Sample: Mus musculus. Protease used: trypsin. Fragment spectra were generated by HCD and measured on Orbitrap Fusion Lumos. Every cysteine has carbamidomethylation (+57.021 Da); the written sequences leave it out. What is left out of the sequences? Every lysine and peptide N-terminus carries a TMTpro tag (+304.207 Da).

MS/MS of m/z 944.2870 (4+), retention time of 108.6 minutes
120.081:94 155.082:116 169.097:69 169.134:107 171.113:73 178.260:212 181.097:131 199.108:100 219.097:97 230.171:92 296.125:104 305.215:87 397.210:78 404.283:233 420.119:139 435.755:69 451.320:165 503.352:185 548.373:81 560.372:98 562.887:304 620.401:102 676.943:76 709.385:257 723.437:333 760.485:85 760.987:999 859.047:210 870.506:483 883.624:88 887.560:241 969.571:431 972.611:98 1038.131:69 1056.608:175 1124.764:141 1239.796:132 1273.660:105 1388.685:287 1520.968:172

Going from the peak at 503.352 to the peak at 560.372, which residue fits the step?
The residue mass of glycine (G) is 57.021, which matches the gap of 57.020.

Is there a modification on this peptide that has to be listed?
Yes. The peptide carries the following: deamidation on N23.

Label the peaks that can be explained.
y1 +K	451.320
y2 +K	883.624
y5 +GAL	1124.764
y5^2+	562.887
y6 +N[+0.9840]	1239.796
y6^2+	620.401
y7^2+ +I	676.943
y9 +PA	1520.968
y9^2+	760.987
y11^2+ +PV	859.047
y12^2+ +G	887.560
y14^2+ +GI	972.611
y15^2+ +M	1038.131
b1 +V	404.283
b2 +V	503.352
b3 +G	560.372
b4 +Y	723.437
b5 +F	870.506
b6 +V	969.571
b7 +S	1056.608
b9 +GC	1273.660
b10 +D	1388.685
GP internal	155.082
PA internal	169.097
GI internal	171.113
PT-H2O internal	181.097
PT internal	199.108
PAIN[+0.9840] internal	397.210
SGCD internal	420.119
imm. F	120.081
intact tag	305.215

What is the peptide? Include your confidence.
VVGYFVSGCDPTIMGIGPVPAIN[+0.9840]GALKK (confidence 99%)

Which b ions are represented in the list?
b1, b2, b3, b4, b5, b6, b7, b9 and b10.